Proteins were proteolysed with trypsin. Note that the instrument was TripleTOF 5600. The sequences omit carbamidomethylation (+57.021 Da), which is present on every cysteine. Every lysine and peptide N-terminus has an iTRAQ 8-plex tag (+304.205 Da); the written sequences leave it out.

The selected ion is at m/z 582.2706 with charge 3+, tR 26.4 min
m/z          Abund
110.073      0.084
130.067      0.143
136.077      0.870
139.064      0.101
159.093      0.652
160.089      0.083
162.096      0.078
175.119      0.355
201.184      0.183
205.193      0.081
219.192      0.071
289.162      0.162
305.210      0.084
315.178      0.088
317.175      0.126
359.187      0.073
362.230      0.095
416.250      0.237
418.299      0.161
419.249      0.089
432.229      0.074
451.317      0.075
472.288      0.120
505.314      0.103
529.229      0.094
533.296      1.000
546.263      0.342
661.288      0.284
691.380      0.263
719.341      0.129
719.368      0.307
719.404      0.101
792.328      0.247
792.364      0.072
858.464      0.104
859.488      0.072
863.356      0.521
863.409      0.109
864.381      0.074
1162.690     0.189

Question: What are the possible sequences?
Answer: GGNWYAMDNAGER (prob. 0.99)

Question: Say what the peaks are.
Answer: imm Y 136.077 | imm W 159.093 | y1 175.119 | whole tag 305.210 | b1 362.230 | b2 419.249 | y5-NH3 529.229 | b3 533.296 | y5 546.263 | y6 661.288 | a4 691.380 | b4 719.368 | y7 792.328 | y8 863.356

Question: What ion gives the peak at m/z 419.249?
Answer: What appears at m/z 419.249 is b2, namely the first 2 residues (GG), charge 1+.

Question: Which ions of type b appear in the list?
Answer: b1, b2, b3 and b4.